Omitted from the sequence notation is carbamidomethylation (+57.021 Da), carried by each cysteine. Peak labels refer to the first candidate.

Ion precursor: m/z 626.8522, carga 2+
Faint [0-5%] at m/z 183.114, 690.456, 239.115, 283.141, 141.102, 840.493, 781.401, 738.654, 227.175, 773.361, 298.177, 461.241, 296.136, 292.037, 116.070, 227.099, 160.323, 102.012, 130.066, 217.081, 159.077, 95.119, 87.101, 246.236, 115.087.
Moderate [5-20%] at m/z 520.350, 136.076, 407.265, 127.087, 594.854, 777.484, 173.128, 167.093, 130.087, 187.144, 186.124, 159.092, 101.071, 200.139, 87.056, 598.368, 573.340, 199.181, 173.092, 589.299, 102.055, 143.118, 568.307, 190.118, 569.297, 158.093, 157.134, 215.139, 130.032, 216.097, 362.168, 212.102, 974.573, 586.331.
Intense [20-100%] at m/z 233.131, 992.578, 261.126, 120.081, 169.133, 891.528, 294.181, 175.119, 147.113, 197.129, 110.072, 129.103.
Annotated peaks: 233.131 a2 | 992.578 y9 | 261.126 b2 | 120.081 imm. F | 891.528 y8 | 294.181 y2 | 147.113 y1 | 197.129 b2-CH4SO | 129.103 y1-H2O | 520.350 y4 | 407.265 y3 | 594.854 p-CH4SO^2 | 777.484 y7 | 130.087 y1-NH3 | 187.144 int. LT-CO | 87.056 imm. N | 199.181 int. IL-CO | 215.139 int. LT | 216.097 int. TN | 974.573 y9-H2O | 690.456 y6 | 227.175 int. IL | 298.177 b3-CH4SO
Peptide: M[+15.9949]LTNSGILLFK - very strong, 99%
Monoisotopic mass: 1251.6897 Da | Bond coverage: 8 of 10 | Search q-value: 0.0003 | Organism: Pseudomonas aeruginosa | Measured neutral mass: 1251.690 Da

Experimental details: Sample origin: Pseudomonas aeruginosa BWHPSA046. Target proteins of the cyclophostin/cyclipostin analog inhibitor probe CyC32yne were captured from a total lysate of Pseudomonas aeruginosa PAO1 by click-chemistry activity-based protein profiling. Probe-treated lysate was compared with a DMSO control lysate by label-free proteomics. Recorded for this sample: strain: PAO1; material: total cell lysate; extract: streptavidin enrichment of desthiobiotin-clicked proteins. Proteins were subjected to digestion with trypsin. The instrument was Q Exactive Plus. Fragments with a clear isotope pattern were recalculated as singly charged ions.